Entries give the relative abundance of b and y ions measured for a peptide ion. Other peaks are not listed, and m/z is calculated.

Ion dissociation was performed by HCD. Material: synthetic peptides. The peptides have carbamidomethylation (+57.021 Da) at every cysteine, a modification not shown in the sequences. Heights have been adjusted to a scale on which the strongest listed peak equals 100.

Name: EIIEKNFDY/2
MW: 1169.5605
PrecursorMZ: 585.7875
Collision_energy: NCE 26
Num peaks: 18
182.0812 100 y1
243.1339 86 b2
297.1081 43 y2
356.2180 7 b3
444.1765 3 y3
464.7242 47 y7++
485.2606 8 b4
495.2505 2 b8++
521.2662 2 y8++
558.2195 5 y4
613.3555 1 b5
686.3144 46 y5
727.3985 3 b6
815.3570 77 y6
874.4669 6 b7
928.4411 94 y7
989.4938 18 b8
1041.5251 1 y8

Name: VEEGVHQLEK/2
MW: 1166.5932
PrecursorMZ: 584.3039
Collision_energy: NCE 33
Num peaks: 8
147.1128 72 y1
229.1183 58 b2
470.2484 31 y8++
534.7697 31 y9++
651.3097 24 b6
654.3569 65 y5
810.4468 49 y7
939.4894 100 y8

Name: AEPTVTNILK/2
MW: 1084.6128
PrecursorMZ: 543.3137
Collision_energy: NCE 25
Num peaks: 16
147.1128 1 y1
201.0870 8 b2
260.1969 1 y2
298.1397 1 b3
373.2809 1 y3
394.7475 1 y7++
399.1874 1 b4
443.2738 100 y8++
487.3239 1 y4
498.2558 1 b5
507.7951 1 y9++
588.3715 2 y5
687.4399 3 y6
788.4876 2 y7
826.4305 1 b8
885.5404 16 y8

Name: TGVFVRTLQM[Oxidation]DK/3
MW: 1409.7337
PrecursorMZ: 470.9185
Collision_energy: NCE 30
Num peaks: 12
147.1128 13 y1
159.0764 28 b2
258.1448 7 b3
262.1397 10 y2
409.1751 6 y3
454.2369 4 y7++
503.7711 25 y8++
537.2337 3 y4
577.3054 100 y9++
626.8395 42 y10++
655.3503 66 y11++
1006.5350 1 y8

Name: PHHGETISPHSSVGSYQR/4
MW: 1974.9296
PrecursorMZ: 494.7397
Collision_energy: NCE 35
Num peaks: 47
175.1190 18 y1
186.5926 9 b3++
215.1033 8 b4++
233.6241 6 y3++
235.1190 69 b2
277.1401 5 y4++
279.6246 38 b5++
303.1775 31 y2
305.6508 2 y5++
330.1484 26 b6++
355.1850 2 y6++
365.1773 19 b10+++
372.1779 18 b3
386.6905 11 b7++
394.1880 10 b11+++
423.1987 11 b12+++
429.1993 5 b4
430.2065 28 b8++
466.2408 40 y3
475.2286 2 b14+++
478.7329 10 b9++
504.2393 2 b15+++
510.7465 54 y9++
547.2623 11 b10++
553.2729 31 y4
558.2419 15 b5
559.2729 31 y10++
581.2799 9 y16+++
590.7783 6 b11++
602.7889 24 y11++
610.2944 100 y5
626.9662 8 y17+++
634.2944 7 b12++
659.2896 25 b6
683.8286 2 b13++
709.3628 22 y6
709.8548 8 y13++
712.3393 6 b14++
772.3737 4 b7
774.3761 2 y14++
796.3948 38 y7
802.8868 3 y15++
859.4057 9 b8
883.4268 52 y8
1020.4857 6 y9
1117.5385 4 y10
1204.5706 3 y11

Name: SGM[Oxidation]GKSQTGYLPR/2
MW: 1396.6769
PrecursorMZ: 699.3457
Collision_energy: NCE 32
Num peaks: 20
175.1190 7 y1
272.1717 34 y2
292.0962 10 b3
349.1176 9 b4
385.2558 12 y3
477.2126 4 b5
525.2905 9 y9++
553.8013 14 y10++
564.2446 5 b6
605.3406 20 y5
627.3190 12 y11++
655.8297 10 y12++
692.3032 6 b7
706.3882 27 y6
834.4468 26 y7
921.4789 100 y8
1013.4357 4 b10
1049.5739 8 y9
1106.5953 23 y10
1126.5198 6 b11

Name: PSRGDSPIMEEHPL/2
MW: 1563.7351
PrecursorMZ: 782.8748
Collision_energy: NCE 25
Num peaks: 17
229.1547 59 y2
366.2136 11 y3
495.2562 4 y4
513.2416 18 b5
535.7504 6 b10++
600.2717 19 b11++
600.2736 19 b6
668.8011 100 b12++
717.3275 9 b13++
755.3392 6 y6
810.4105 5 b8
941.4509 7 b9
965.4761 4 y8
1052.5081 6 y9
1070.4935 13 b10
1199.5361 50 b11
1336.5950 45 b12

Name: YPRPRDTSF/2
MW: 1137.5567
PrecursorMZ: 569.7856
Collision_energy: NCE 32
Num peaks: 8
166.0863 28 y1
253.1183 9 y2
393.2063 100 b6++
439.7276 16 y7++
443.7301 9 b7++
487.2462 20 b8++
488.2540 24 y8++
722.3468 46 y6

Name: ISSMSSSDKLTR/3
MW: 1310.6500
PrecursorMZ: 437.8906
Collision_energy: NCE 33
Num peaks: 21
175.1190 16 y1
201.1234 19 b2
259.1765 1 y4++
276.1666 13 y2
316.6899 1 y5++
360.2060 6 y6++
389.2507 18 y3
403.7220 20 y7++
419.1959 1 b4
447.2380 57 y8++
512.7582 39 y9++
517.3456 38 y4
556.2742 42 y10++
599.7902 58 y11++
632.3726 16 y5
719.4046 29 y6
806.4366 46 y7
893.4687 100 y8
923.4139 1 b9
1024.5092 17 y9
1111.5413 1 y10

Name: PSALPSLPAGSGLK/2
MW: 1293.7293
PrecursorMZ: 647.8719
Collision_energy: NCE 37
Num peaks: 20
147.1128 5 y1
185.0921 24 b2
256.1292 100 b3
260.1969 1 y2
317.2183 4 y3
369.2133 11 b4
404.2504 6 y4
461.2718 13 y5
463.7689 3 y10++
466.2660 2 b5
532.3090 3 y6
553.2980 1 b6
629.3617 69 y7
666.3821 1 b7
742.4457 9 y8
829.4778 7 y9
926.5306 66 y10
1039.6146 4 y11
1110.6517 2 y12
1197.6837 3 y13

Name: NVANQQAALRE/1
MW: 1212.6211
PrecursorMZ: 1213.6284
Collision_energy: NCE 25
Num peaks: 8
304.1616 14 y2
488.2827 13 y4
655.3158 14 b6
687.3784 18 y6
726.3529 26 b7
797.3900 19 b8
910.4741 19 b9
1066.5752 100 b10

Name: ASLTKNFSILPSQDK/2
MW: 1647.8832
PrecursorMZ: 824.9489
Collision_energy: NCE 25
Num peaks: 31
147.1128 7 y1
159.0764 1 b2
262.1397 7 y2
272.1605 3 b3
373.2082 15 b4
390.1983 3 y3
477.2303 6 y4
501.3031 5 b5
574.2831 100 y5
615.3461 9 b6
630.3533 1 b12++
638.8484 12 y11++
687.3672 34 y6
689.3723 14 y12++
745.9143 8 y13++
751.8961 1 b14++
762.4145 11 b7
789.4303 6 y14++
800.4512 7 y7
849.4465 4 b8
887.4833 20 y8
962.5306 14 b9
1034.5516 16 y9
1075.6146 30 b10
1148.5946 30 y10
1172.6674 2 b11
1259.6995 2 b12
1276.6896 8 y11
1377.7373 4 y12
1387.7579 1 b13
1502.7849 2 b14